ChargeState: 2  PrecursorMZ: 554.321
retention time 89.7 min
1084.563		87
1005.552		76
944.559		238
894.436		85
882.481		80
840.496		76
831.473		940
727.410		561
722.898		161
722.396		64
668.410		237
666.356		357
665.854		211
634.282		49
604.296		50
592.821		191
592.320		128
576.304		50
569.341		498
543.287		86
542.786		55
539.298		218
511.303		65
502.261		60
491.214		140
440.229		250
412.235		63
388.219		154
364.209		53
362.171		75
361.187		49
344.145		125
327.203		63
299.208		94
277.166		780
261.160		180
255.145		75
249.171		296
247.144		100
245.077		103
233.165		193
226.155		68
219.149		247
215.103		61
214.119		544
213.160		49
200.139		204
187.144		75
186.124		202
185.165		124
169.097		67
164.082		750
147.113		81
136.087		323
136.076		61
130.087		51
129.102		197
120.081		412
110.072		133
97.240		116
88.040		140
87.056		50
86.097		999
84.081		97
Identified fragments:
m/z 569.341: y5
m/z 668.410: y6 +V
m/z 831.473: y7 +Y
m/z 944.559: y8 +L
m/z 164.082: b1 +[Delta:H(2)C(2)]-H
m/z 277.166: b2 +L
m/z 440.229: b3 +Y
m/z 539.298: b4 +V
m/z 255.145: y2-17
m/z 136.087: a1
m/z 249.171: a2
m/z 412.235: a3
m/z 511.303: a4
m/z 86.097: imm(L/I)
m/z 110.072: imm(H)
m/z 136.076: imm(Y)
Sequence: [Delta:H(2)C(2)]-HLYVPTVPR, 0.85
Modified residues: an acetaldehyde adduct on the N-terminus
Monoisotopic mass: 1106.6237 Da
From protein: transketolase (Tkt, Q9VHN7)
Taxon: Drosophila melanogaster

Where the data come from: Sample organism: Drosophila melanogaster. Experimental condition: strain: S2R+; material: cells; silac mix: Hakai knockdown (heavy) vs lacZ control knockdown (light), forward. Proteins were cut into peptides with trypsin. Acquired on Q Exactive Plus with HCD.